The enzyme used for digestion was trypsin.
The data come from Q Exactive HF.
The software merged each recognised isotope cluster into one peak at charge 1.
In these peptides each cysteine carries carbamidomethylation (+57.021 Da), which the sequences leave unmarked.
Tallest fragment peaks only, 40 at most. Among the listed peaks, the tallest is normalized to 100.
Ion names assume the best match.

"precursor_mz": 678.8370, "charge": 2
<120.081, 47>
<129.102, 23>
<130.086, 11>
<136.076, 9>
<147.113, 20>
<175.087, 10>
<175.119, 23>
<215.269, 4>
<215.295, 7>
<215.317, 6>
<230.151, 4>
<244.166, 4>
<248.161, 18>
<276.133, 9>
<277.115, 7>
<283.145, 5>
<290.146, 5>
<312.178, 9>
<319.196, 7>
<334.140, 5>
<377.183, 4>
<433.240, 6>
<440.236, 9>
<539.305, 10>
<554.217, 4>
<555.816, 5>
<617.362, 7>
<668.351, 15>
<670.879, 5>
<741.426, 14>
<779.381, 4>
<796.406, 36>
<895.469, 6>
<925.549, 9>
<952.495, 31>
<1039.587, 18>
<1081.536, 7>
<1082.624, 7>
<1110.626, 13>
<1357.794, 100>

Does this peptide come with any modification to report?
No, nothing to report.

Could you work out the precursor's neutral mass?
Computed: 1355.659 Da. Method: (m/z − 1.00728) × 2.

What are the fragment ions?
175.119 -> y1 +R | 312.178 -> y2 +H | 440.236 -> y3 +Q | 539.305 -> y4 +V | 668.351 -> y5 +E | 796.406 -> y6 +Q | 895.469 -> y7 +V | 952.495 -> y8 +G | 1081.536 -> y9 +E | 276.133 -> b3 +AGF | 779.381 -> y6-NH3 | 334.140 -> int GFE | 120.081 -> Imm-F

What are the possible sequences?
AGFEGVQEVQHR
Probability correct: 99%

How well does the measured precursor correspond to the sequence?
Theoretical m/z = 678.8364, thus error = +0.9 ppm.

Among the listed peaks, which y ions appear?
y1, y2, y3, y4, y5, y6, y7, y8 and y9.